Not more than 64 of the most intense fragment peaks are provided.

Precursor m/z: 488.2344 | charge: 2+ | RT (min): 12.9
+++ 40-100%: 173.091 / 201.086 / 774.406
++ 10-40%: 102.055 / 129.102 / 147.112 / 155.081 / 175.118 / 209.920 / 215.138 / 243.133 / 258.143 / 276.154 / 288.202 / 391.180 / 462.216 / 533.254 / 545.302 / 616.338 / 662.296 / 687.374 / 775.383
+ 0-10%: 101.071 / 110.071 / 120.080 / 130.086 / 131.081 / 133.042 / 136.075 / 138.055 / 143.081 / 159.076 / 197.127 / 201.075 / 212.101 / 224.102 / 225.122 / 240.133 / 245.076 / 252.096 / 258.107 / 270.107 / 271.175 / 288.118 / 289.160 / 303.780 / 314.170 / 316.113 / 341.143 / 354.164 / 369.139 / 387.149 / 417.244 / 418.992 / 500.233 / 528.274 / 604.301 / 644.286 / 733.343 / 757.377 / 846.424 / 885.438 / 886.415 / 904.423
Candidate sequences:
  AELEAADEK: 0.99
Elemental formula: C40H66N10O18; Calculated mass: 974.4557 Da; Precursor mass error: -1.4 ppm; Bonds covered: 8 of 8; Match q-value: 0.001; From protein: Major antigen-like (LOC116302485, A0A6P8ILG1); Location: 885-893; Observed mass: 974.454 Da
Peak assignments: 173.091 (a2), 201.086 (b2), 775.383 (y7), 102.055 (immonium E), 533.254 (y5), 662.296 (y6), 129.102 (y1-H2O), 276.154 (y2), 243.133 (internal EL), 391.180 (y3), 215.138 (internal EL-CO), 258.143 (y2-H2O), 147.112 (y1), 462.216 (y4), 644.286 (y6-H2O), 314.170 (b3), 130.086 (y1-NH3), 387.149 (internal EAAD), 258.107 (internal AAD), 245.076 (internal DE), 886.415 (y8-H2O), 143.081 (internal AA), 316.113 (internal ADE), 225.122 (internal EL-H2O), 904.423 (y8)
Another precursor seems to contribute: AESAAQEIR (2+), giving 175.118 (y1), 288.118 (b3), 288.202 (y2), 417.244 (y3), 545.302 (y4), 616.338 (y5), 687.374 (y6), 774.406 (y7)

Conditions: The sample material stems from Actinia fragacea. The sample: extract: SDT buffer protein extract, trypsin digest. Enzymatic digestion was performed using trypsin. Data were collected with HCD fragmentation on Q Exactive HF.